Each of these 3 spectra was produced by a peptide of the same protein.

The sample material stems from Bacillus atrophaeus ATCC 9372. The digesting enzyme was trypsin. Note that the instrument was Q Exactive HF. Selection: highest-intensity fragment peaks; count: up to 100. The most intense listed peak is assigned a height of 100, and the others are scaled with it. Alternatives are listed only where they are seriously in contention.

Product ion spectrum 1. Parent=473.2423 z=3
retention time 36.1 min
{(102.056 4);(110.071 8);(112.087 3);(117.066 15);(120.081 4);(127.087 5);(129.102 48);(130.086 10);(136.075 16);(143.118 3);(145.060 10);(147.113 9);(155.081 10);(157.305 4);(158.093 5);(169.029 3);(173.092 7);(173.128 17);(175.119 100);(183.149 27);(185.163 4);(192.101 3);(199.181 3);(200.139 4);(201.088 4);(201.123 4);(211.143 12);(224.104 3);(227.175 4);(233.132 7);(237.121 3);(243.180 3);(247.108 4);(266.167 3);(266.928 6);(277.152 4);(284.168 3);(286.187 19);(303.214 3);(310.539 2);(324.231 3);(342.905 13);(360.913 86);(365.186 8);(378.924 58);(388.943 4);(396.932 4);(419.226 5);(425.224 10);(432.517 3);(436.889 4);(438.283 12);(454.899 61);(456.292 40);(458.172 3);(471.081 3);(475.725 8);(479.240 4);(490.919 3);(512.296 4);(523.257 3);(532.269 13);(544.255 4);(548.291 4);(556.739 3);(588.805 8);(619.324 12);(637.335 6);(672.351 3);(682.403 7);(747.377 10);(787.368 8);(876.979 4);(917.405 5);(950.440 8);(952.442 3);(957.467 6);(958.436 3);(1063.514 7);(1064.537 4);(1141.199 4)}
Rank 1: SGPILYDKEMHK (confident)
Interpreted peaks: y1-H2O (129.102), imm. Y (136.075), a2 (117.066), y8++ (532.269), b2 (145.060), y10+++ (425.224), y1-NH3 (130.086), y1 (147.113), imm. H (110.071), y7 (950.440), y9++ (588.805), y7++ (475.725), y6 (787.368), y8 (1063.514), y10++ (637.335), imm. E (102.056), y4 (544.255), y8-H2O++ (523.257), y5 (672.351), y2 (284.168), b3-H2O (224.104)

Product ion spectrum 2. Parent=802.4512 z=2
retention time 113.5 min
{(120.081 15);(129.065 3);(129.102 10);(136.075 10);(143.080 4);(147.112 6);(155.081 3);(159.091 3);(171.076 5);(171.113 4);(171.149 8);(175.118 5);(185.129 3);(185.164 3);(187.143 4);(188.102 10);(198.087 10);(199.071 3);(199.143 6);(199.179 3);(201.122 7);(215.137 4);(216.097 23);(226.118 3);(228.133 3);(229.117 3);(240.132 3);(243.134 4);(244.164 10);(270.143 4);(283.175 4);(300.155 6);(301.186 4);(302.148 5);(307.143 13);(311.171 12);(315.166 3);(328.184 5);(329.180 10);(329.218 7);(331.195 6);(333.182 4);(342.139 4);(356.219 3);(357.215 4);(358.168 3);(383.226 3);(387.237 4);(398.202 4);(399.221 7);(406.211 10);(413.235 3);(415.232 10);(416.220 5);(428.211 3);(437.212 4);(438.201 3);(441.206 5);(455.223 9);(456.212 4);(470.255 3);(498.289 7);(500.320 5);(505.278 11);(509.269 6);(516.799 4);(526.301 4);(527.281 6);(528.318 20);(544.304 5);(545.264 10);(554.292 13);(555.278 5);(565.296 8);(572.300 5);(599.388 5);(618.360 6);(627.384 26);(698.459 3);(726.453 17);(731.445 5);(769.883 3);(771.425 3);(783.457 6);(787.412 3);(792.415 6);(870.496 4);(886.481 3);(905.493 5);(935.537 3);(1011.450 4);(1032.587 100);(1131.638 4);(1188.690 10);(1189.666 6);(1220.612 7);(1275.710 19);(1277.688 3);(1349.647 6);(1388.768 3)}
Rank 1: NTLSGVPGFLLVVC[+57.0215]K (confident)
Interpreted peaks: y9 (1032.587), int(PGFLLV) (627.384), b2 (216.097), int(PGFLL) (528.318), y12 (1275.710), imm. F (120.081), b6-H2O (554.292), y2 (307.143), b3-H2O (311.171), y4 (505.278), y3 (406.211), y1-H2O (129.102), int(PGFL) (415.232), y11 (1188.690), b2-H2O (198.087), b3 (329.180), a2 (188.102), b5-H2O (455.223), int(VV-CO) (171.149), int(LS) (201.122), y1 (147.112), y5 (618.360), int(VV) (199.143), b6 (572.300), b6-NH3 (555.278), int(PGF) (302.148), a6 (544.304), y6 (731.445), b4-H2O (398.202), int(LSGV) (357.215), int(TL-CO) (187.143), y9++ (516.799), int(TL) (215.137), a3 (301.186), b5-NH3 (456.212), b2-NH3 (199.071), y8 (935.537), int(PG) (155.081)

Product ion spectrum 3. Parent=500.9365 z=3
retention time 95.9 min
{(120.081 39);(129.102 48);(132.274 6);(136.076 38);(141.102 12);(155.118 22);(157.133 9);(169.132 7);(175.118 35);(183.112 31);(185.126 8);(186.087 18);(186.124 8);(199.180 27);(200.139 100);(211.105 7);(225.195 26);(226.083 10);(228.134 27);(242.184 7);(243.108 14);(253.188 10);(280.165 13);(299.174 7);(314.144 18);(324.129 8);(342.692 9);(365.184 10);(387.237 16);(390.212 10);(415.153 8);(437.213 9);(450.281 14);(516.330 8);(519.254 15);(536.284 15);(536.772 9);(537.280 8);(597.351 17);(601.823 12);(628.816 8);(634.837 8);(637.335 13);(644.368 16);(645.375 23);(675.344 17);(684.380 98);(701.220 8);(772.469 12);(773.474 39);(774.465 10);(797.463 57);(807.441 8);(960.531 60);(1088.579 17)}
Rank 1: NLANQYISFFKR (confident)
Interpreted peaks: a2 (200.139), y5 (684.380), y7 (960.531), y6 (797.463), imm. F (120.081), imm. Y (136.076), y1 (175.118), b2 (228.134), int(ANQ) (314.144), int(AN) (186.087), y4 (597.351), y8 (1088.579), y8-NH3++ (536.284), int(NQYI) (519.254), int(NQ) (243.108), y3 (450.281), y10++ (637.335), y9++ (601.823), y5++ (342.692), int(LA-CO) (157.133), y10-NH3++ (628.816), int(LA) (185.126), b3 (299.174), b2-NH3 (211.105)

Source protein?
Putative NAD(P)H nitroreductase (BATR1942_01805, A0ABN3Z857).

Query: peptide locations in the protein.
NLANQYISFFKR (68-79), NTLSGVPGFLLVVCK (94-108), SGPILYDKEMHK (145-156).

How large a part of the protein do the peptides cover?
Sequence coverage is 20% (39 of 194 residues).